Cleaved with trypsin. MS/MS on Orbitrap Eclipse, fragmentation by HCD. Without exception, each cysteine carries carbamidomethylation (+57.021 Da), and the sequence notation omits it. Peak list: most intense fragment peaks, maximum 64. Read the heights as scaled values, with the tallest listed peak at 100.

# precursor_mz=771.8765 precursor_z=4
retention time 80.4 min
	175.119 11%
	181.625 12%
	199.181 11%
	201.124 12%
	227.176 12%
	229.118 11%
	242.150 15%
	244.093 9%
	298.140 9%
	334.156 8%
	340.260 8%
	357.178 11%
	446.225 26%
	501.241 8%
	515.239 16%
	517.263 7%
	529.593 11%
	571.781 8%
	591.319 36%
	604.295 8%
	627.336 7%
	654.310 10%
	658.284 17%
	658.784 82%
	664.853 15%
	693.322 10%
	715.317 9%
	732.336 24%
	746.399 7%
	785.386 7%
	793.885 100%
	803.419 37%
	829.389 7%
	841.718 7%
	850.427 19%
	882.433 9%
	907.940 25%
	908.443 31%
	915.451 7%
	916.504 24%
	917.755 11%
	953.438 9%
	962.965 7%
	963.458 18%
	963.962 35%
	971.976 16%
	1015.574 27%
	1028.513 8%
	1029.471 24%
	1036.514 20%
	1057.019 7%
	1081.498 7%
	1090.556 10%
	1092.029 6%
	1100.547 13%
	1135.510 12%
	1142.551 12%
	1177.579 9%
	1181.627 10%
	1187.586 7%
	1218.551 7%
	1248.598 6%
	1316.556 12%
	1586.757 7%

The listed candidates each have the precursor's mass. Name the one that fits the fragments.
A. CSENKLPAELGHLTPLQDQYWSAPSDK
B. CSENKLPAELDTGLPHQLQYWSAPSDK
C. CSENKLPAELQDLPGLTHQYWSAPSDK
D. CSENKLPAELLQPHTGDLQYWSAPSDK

The answer is C, CSENKLPAELQDLPGLTHQYWSAPSDK.

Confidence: 99%
Peak identities:
298.140 internal PAE
357.178 internal LQD
446.225 y4+
515.239 b9++
517.263 y5+
529.593 y14+++
571.781 b10++
604.295 y6+
654.310 internal PAELQD
693.322 b12++
732.336 b6+
793.885 y14++
829.389 b7+
850.427 y15++
907.940 y16++
908.443 y16++ iso1
953.438 y8+
962.965 y17-H2O++
963.458 y17-NH3++
963.962 y17-NH3++ iso1
971.976 y17++
1028.513 y18++
1029.471 b9+
1081.498 y9+
1142.551 b10+
1218.551 y10+
1586.757 y14+